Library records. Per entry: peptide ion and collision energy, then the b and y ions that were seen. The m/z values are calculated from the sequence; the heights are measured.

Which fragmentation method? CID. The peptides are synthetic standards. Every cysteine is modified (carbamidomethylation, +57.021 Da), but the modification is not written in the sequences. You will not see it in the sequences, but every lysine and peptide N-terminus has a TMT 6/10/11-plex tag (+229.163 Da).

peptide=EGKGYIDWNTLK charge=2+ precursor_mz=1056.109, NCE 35
[
359.213	2 "b1"
376.276	12 "y1"
489.360	6 "y2"
590.407	6 "y3"
611.348	5 "b7^2"
704.450	8 "y4"
761.409	1 "b9^2"
773.492	7 "b3"
811.933	4 "b10^2"
830.514	3 "b4"
848.495	1 "y10^2"
868.475	6 "b11^2"
877.006	41 "y11^2"
890.530	83 "y5"
993.577	10 "b5"
1005.557	13 "y6"
1106.661	10 "b6"
1118.641	8 "y7"
1221.688	100 "b7"
1281.704	2 "y8"
1338.725	11 "y9"
1407.767	6 "b8"
1521.810	6 "b9"
1622.858	3 "b10"
1735.942	6 "b11"
1753.005	8 "y11"
]

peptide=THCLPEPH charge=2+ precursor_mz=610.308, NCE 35
[
253.130	45 "y2"
331.218	2 "b1"
371.199	6 "b4^2"
382.172	1 "y3"
419.726	2 "b5^2"
445.203	3 "y7^2"
468.277	5 "b2"
479.225	30 "y4"
484.247	8 "b6^2"
532.773	20 "b7^2"
592.309	58 "y5"
628.307	13 "b3"
741.392	68 "b4"
752.340	3 "y6"
838.444	3 "b5"
889.398	4 "y7"
967.487	100 "b6"
1064.540	4 "b7"
]

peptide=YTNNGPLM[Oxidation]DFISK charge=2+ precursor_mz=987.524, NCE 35
[
376.276	50 "y1"
463.308	33 "y2"
722.367	33 "b4"
723.460	100 "y4"
779.389	17 "b5"
838.487	17 "y5"
1251.588	33 "b9"
1252.681	33 "y9"
]

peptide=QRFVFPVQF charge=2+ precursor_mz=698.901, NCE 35
[
294.145	4 "y2"
358.229	1 "b1"
380.737	2 "b4^2"
454.271	9 "b5^2"
490.266	9 "y4"
502.798	20 "b6^2"
514.330	2 "b2"
552.332	24 "b7^2"
616.361	100 "b8^2"
637.334	8 "y5"
661.398	2 "b3"
760.467	10 "b4"
907.535	32 "b5"
1039.572	3 "y8"
1103.656	24 "b7"
1231.715	1 "b8"
]

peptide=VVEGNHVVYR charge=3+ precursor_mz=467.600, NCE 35
[
175.119	6 "y1"
329.239	4 "b1"
337.193	47 "y5^2"
338.182	12 "y2"
394.214	4 "y6^2"
428.307	6 "b2"
433.240	99 "b6^2"
437.251	100 "y3"
482.774	40 "b7^2"
532.309	18 "b8^2"
536.319	76 "y4"
557.350	48 "b3"
613.840	3 "b9^2"
614.371	14 "b4"
673.378	7 "y5"
728.414	44 "b5"
865.473	2 "b6"
]

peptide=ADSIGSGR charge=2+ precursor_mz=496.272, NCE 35
[
175.119	14 "y1"
188.601	2 "y4^2"
232.140	2 "y2"
245.143	1 "y5^2"
288.659	4 "y6^2"
301.207	8 "b1"
319.172	8 "y3"
346.172	2 "y7^2"
376.194	39 "y4"
416.234	100 "b2"
489.278	4 "y5"
503.266	10 "b3"
576.310	90 "y6"
616.350	23 "b4"
673.372	21 "b5"
691.337	15 "y7"
760.404	13 "b6"
817.425	17 "b7"
]